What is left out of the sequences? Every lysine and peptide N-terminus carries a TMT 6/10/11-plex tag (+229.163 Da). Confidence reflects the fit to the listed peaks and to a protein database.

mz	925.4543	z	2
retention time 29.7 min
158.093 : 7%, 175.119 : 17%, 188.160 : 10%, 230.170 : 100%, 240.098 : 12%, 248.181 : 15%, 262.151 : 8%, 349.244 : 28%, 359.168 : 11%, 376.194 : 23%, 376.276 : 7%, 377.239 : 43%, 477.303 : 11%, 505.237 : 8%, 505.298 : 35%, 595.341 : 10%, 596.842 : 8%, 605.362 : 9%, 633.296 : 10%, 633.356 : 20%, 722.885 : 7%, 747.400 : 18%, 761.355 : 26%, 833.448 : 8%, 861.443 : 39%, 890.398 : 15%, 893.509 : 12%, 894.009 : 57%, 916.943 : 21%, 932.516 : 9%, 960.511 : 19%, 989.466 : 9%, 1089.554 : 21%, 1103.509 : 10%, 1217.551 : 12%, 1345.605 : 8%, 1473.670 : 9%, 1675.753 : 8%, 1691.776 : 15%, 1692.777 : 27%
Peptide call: FQQNNVEQQENSR 0.99
Formula: C73[13C]4H121N24[15N]O28 | Mass error: +1.2 ppm | Cleavages seen: 12 of 12 | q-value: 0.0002 | Source protein: Gag protein (gag, Q9NHF8) | Protein positions: 231-243 | Precursor neutral mass: 1848.894 Da | Order not fixed by the main ion series: none
Assigned peaks: 158.093 = y1-NH3, 175.119 = y1, 230.170 = intact tag, 262.151 = y2, 349.244 = a1, 359.168 = y3-NH3, 376.194 = y3, 377.239 = b1, 477.303 = a2, 505.237 = y4, 505.298 = b2, 605.362 = a3, 633.296 = y5, 633.356 = b3, 747.400 = b4, 761.355 = y6, 833.448 = a5, 861.443 = b5, 890.398 = y7, 916.943 = precursor-NH3++, 932.516 = a6, 960.511 = b6, 989.466 = y8, 1089.554 = b7, 1103.509 = y9, 1217.551 = y10, 1345.605 = y11, 1473.670 = y12

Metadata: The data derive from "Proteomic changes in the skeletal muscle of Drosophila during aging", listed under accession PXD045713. Sample source (organism): Drosophila melanogaster. The sample: run type: fraction series; strain: w1118; material: thorax (skeletal muscle), male; mixed conditions: age 1 week and 8 weeks; fraction: 11. Proteins were cut into peptides with trypsin. Instrument used: Orbitrap Fusion. Fragmentation used: HCD.